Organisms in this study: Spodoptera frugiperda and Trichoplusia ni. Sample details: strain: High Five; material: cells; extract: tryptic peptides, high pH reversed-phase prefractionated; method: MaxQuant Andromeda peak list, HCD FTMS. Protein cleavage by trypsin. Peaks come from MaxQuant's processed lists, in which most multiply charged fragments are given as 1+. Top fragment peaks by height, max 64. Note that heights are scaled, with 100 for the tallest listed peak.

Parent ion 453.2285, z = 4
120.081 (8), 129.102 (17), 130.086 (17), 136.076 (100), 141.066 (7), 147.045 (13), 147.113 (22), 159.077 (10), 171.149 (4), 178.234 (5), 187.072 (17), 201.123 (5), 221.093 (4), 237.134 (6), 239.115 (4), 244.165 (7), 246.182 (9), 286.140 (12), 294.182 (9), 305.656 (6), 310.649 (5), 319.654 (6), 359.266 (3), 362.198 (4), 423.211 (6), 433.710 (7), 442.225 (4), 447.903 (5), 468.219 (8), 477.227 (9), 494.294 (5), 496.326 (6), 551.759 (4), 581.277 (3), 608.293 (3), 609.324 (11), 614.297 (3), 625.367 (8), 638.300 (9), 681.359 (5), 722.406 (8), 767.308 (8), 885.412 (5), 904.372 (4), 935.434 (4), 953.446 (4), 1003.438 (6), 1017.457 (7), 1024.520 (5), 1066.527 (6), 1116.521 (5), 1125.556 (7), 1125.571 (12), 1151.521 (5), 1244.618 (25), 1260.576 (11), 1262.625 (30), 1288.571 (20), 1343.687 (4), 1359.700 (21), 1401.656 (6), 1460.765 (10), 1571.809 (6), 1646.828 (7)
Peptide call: YGEVVHTFDHEHIVK
ID confidence: 99%
Could also be: none close
Elemental formula: C83H120N22O24 | Calculated monoisotopic mass: 1808.8846 Da | Precursor mass error: +0.2 ppm | Share of listed intensity explained: 56% | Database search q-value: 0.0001 | Protein match: Serine-threonine kinase receptor-associated protein (LOC113491920, A0A7E5V9H5) | Position in protein: 91-105 | Neutral mass: 1808.885 Da
Assigned peaks:
- 120.081: immonium F
- 129.102: y(1)-H2O
- 130.086: y(1)-NH3
- 136.076: immonium Y
- 147.113: y(1)
- 159.077: int GE-CO
- 187.072: int GE
- 221.093: b(2)
- 237.134: int VH
- 239.115: int HT
- 246.182: y(2)
- 286.140: int GEV
- 359.266: y(3)
- 496.326: y(4)
- 625.367: y(5)
- 681.359: y(11)^2
- 1024.520: y(8)
- 1125.571: y(9)
- 1244.618: y(10)-H2O
- 1262.625: y(10)
- 1343.687: y(11)-H2O
- 1460.765: y(12)
- 1571.809: y(13)-H2O
- 1646.828: y(14)